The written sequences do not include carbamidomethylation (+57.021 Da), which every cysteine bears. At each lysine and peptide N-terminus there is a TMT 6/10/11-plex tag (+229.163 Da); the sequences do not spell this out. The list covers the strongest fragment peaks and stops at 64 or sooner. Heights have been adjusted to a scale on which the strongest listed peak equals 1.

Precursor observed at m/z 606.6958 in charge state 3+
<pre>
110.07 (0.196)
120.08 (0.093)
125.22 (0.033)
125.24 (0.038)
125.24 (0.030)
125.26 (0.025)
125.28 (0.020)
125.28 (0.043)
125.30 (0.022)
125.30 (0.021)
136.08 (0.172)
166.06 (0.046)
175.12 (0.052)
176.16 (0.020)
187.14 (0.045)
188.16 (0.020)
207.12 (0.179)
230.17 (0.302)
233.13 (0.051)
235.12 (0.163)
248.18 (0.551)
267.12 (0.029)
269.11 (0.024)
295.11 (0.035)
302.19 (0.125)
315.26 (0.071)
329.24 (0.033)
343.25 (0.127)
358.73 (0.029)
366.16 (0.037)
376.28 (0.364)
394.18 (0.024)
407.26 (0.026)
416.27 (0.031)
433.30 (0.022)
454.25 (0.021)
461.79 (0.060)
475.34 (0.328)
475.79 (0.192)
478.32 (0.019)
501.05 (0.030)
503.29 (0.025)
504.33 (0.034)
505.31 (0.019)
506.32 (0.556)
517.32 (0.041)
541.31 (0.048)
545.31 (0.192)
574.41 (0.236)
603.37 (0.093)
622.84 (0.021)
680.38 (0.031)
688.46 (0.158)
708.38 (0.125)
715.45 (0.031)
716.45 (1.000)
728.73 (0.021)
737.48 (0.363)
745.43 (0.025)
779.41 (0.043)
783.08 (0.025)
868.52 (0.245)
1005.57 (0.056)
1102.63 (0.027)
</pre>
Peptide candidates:
- IYPLPHMYVVK (very strong)
Elemental formula: C83[13C]8H142N16[15N]2O18S | Calculated monoisotopic mass: 1817.0679 Da | Error: -1.3 ppm | Bond coverage: 10 of 10 | From protein: Succinate dehydrogenase [ubiquinone] iron-sulfur subunit, mitochondrial (SDHB, A0A8C5BDP7) | Position in protein: 149-159 | Order not shown by the fragments: none
Assignments:
* 110.07 = Imm-H
* 136.08 = Imm-Y
* 207.12 = PH-CO internal
* 230.17 = whole tag
* 235.12 = PH internal
* 267.12 = MY-CO internal
* 269.11 = HM internal
* 295.11 = MY internal
* 315.26 = a1
* 343.25 = b1
* 366.16 = PHM internal
* 376.28 = y1
* 394.18 = MYV internal
* 475.34 = y2
* 475.79 = b6(2+)
* 478.32 = a2
* 503.29 = y6(2+)
* 506.32 = b2
* 541.31 = b7(2+)
* 574.41 = y3
* 603.37 = b3
* 622.84 = b8(2+)
* 688.46 = a4
* 716.45 = b4
* 737.48 = y4
* 868.52 = y5
* 1005.57 = y6
* 1102.63 = y7

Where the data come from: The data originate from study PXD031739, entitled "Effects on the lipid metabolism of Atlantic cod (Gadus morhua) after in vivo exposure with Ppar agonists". Origin (species): Gadus morhua. The sample: material: liver. The peptides come from proteins digested with trypsin. Tandem mass spectra were obtained on Q Exactive by means of HCD fragmentation.